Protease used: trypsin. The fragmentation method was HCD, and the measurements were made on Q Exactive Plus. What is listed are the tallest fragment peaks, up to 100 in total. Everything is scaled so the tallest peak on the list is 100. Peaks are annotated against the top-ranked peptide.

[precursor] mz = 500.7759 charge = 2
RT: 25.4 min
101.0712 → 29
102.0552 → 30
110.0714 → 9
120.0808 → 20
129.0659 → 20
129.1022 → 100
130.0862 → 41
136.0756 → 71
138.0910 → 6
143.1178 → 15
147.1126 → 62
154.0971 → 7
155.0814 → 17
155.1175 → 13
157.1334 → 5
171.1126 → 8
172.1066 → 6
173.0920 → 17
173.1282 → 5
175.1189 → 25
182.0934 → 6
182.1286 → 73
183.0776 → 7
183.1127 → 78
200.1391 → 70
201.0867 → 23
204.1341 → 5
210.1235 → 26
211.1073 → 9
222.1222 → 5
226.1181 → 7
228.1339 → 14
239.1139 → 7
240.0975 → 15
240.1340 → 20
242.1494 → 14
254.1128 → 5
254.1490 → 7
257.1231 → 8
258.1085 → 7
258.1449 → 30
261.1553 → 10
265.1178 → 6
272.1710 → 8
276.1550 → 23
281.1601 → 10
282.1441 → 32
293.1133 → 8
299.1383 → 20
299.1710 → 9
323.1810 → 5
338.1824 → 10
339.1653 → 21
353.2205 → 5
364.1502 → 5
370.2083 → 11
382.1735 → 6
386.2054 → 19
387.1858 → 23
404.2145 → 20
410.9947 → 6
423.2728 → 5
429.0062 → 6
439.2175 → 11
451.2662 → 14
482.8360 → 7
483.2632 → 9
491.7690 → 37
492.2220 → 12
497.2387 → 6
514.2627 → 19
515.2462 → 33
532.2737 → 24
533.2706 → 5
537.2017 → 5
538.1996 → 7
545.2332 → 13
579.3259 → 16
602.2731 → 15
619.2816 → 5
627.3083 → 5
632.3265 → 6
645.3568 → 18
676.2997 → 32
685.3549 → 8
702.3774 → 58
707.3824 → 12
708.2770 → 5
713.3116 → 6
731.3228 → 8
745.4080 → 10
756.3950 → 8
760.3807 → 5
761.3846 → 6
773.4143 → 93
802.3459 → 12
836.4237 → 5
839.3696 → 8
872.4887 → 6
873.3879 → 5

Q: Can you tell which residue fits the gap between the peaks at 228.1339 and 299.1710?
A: The gap comes to 71.0371. The residue that fits is alanine (A), residue mass 71.0371.

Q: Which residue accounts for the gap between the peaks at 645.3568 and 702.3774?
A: The match is glycine (G): gap 57.0206, residue mass 57.0215.

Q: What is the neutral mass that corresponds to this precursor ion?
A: 999.537 Da, the result of (m/z minus 1.00728) times 2.

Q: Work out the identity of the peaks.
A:
y1 147.1126
y2 276.1550
y3 404.2145
y4 532.2737
y5 645.3568
y5^2 323.1810
y6 702.3774
y7 773.4143
y8 872.4887
b2 228.1339
b3 299.1710
y1-H2O 129.1022
y1-NH3 130.0862
y2-H2O 258.1449
y3-H2O 386.2054
y3-NH3 387.1858
y4-H2O 514.2627
y4-NH3 515.2462
y6-NH3 685.3549
y7-NH3 756.3950
b2-H2O 210.1235
b2-NH3 211.1073
b3-H2O 281.1601
b3-NH3 282.1441
b4-H2O 338.1824
b4-NH3 339.1653
b5-H2O 451.2662
b6-H2O 579.3259
b7-H2O 707.3824
b8-H2O 836.4237
a1 101.0712
a2 200.1391
p-H2O^2 491.7690
internal AG 129.0659
internal VA-CO 143.1178
internal VA 171.1126
internal QE-H2O 240.0975
internal LQ 242.1494
internal QQ 257.1231
internal QE 258.1085
internal LQQ 370.2083
Imm-E 102.0552

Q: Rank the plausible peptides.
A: QVAGLQQEK - 99%

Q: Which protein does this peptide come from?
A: FYVE and coiled-coil domain-containing protein 1 (FYCO1, Q9BQS8), residues 950 to 958.

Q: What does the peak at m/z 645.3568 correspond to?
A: The peak at m/z 645.3568 belongs to y5, i.e. the last 5 residues (LQQEK), charge 1+.

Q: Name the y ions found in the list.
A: y1, y2, y3, y4, y5, y6, y7 and y8.

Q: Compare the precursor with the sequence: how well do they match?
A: With a calculated m/z of 500.7747, the error comes to +2.3 ppm.